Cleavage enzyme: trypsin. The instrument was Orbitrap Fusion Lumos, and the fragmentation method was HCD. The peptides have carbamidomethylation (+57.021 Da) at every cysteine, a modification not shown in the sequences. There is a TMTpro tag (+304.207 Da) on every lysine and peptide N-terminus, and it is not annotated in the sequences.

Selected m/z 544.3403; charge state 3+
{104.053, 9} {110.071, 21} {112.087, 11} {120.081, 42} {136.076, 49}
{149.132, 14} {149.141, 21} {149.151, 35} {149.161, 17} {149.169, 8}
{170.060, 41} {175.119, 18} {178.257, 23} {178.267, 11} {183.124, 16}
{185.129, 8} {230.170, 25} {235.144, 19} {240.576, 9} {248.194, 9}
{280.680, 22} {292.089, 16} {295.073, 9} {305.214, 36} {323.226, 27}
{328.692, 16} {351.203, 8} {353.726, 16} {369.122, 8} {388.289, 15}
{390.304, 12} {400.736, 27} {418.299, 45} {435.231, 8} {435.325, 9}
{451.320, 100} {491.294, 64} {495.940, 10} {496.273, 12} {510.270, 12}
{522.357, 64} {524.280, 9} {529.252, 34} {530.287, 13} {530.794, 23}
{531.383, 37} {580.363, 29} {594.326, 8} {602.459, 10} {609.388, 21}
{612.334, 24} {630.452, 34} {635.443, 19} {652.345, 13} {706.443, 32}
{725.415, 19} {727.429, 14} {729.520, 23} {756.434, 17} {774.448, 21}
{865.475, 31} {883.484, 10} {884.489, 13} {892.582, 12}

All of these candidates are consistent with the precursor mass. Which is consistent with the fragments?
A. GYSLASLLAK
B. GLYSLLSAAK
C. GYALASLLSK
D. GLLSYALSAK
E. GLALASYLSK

Answer: A

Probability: 0.99
What each peak is: 136.076 imm(Y), 305.214 cleaved tag, 451.320 y1, 522.357 y2, 594.326 b3-H2O, 612.334 b3, 635.443 y3, 725.415 b4, 865.475 b6-H2O, 883.484 b6